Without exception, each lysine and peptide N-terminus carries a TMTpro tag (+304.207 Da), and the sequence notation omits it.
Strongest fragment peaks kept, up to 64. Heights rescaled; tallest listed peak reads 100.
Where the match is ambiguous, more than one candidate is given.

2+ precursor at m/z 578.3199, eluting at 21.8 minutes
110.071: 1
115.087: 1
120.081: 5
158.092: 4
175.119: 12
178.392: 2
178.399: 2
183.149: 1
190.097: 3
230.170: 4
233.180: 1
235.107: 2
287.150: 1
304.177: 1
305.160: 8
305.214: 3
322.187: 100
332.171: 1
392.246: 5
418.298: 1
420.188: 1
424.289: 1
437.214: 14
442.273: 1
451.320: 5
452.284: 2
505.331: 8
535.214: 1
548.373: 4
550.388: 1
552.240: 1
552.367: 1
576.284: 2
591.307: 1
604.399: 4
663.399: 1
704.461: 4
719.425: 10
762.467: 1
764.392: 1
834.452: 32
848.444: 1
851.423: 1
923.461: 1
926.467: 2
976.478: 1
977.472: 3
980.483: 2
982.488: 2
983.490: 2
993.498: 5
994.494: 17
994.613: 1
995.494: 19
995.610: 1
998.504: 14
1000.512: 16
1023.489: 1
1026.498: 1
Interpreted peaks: F immonium (120.081) | y1-NH3 (158.092) | y1 (175.119) | y2-H2O (304.177) | y2-NH3 (305.160) | intact tag (305.214) | y2 (322.187) | b1 (392.246) | y3-NH3 (420.188) | y3 (437.214) | b2 (505.331) | y4-NH3 (535.214) | y4 (552.240) | b3 (604.399) | b4 (719.425) | y6 (764.392) | b5 (834.452)
Candidate: SLVDDFR
P(correct): 99%
Precursor error: -0.3 ppm
Matched intensity: 61%
Cleavages seen: 6 of 6
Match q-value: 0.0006
Measured neutral mass: 1154.625 Da
Stretches of unproven order: none

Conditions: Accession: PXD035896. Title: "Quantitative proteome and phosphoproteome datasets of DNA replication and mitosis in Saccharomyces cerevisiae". Species of origin: Saccharomyces cerevisiae. Cells harvested by centrifugation, rinsed with 20% TCA, digested, TMT-labelled and multiplexed; proteome and phosphopeptide-enriched fractions analysed on Orbitrap Fusion Lumos and Orbitrap Eclipse. Experimental condition: strain: W303; material: cells; genotype: wild type; medium: YEPD (yeast extract, peptone, glucose); method: TMT isobaric labelling. Proteolytic enzyme: trypsin. Fragmentation = HCD.